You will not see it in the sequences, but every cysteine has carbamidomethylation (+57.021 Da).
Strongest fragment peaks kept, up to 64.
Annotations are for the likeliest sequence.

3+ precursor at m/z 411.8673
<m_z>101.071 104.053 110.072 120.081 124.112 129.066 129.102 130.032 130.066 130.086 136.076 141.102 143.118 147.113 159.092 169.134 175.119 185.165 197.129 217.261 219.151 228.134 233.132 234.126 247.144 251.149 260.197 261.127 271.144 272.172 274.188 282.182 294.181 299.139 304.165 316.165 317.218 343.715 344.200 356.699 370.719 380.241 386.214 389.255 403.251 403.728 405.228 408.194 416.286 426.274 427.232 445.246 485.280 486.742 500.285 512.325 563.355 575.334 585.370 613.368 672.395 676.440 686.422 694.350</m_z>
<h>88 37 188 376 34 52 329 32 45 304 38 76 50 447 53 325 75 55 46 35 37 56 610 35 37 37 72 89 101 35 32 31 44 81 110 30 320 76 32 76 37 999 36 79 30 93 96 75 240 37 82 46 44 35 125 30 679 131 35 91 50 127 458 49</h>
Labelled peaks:
y(1) 175.119
y(2) 274.188
y(3) 405.228
y(5) 575.334
y(6)(2+) 356.699
y(8)(2+) 486.742
y(4)-17(2+) 251.149
a(2) 234.126
imm(M) 104.053
imm(H) 110.072
imm(F) 120.081
Sequence: NFMEHGLMVR
Reliability: 90%
Formula: C53H84N16O14S2
Calculated mass: 1232.5794 Da
Precursor mass error: +0.5 ppm
Bonds covered: 6 of 9
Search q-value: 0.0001
Source protein: UV radiation resistance-associated gene protein (UVRAG, Q9P2Y5)
Organism: Homo sapiens
Precursor neutral mass: 1232.580 Da
Order not shown by the fragments: N1-F2, M3-E4, G6-L7
Further peaks fit a co-eluting peptide: M[+15.9949]IFVGIK/2 at m/z 412.24, with y(1) 147.113, y(2) 260.197, b(2) 261.127, y(3) 317.218, b(3) 408.194, y(4) 416.286, y(5) 563.355, y(6) 676.440

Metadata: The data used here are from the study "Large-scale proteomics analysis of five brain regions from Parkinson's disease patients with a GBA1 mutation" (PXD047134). Material from Homo sapiens was analysed. Proteolysis was carried out with trypsin. Spectra from Q Exactive HF, fragmentation method HCD.